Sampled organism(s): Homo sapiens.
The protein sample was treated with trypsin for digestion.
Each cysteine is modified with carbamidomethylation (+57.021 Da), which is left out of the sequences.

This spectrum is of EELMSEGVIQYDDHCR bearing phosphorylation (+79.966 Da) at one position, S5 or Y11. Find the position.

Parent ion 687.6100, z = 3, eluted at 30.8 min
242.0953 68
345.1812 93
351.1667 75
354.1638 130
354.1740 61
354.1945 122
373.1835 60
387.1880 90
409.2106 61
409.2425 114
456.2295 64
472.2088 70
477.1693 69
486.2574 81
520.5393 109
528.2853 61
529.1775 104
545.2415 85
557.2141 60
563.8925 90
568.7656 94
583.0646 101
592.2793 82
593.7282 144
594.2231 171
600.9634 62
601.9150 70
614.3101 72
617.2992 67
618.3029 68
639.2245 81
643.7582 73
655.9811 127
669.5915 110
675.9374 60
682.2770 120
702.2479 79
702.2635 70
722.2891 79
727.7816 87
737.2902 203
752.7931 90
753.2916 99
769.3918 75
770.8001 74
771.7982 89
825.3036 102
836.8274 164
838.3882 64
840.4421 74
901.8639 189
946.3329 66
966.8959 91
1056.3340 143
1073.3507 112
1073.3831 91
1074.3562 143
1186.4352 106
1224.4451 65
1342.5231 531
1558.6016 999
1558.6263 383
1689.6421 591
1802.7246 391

Compatible with y7+ at 1073.3507 and y8+ at 1186.4352: Y11. Not compatible: S5. The modified site is Y11, giving EELMSEGVIQY[+79.9663]DDHCR.

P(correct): 0.99
Fragment assignments: 354.16 is b3-H2O+, 472.21 is y3+, 702.26 is y5+, 727.78 is y11-NH3++, 770.80 is y12-H2O++, 901.86 is y14++, 1056.33 is y7-NH3+, 1073.35 is y7+, 1074.36 is y7+ isotope, 1186.44 is y8+, 1342.52 is y10+, 1558.60 is y12+, 1689.64 is y13+, 1802.72 is y14+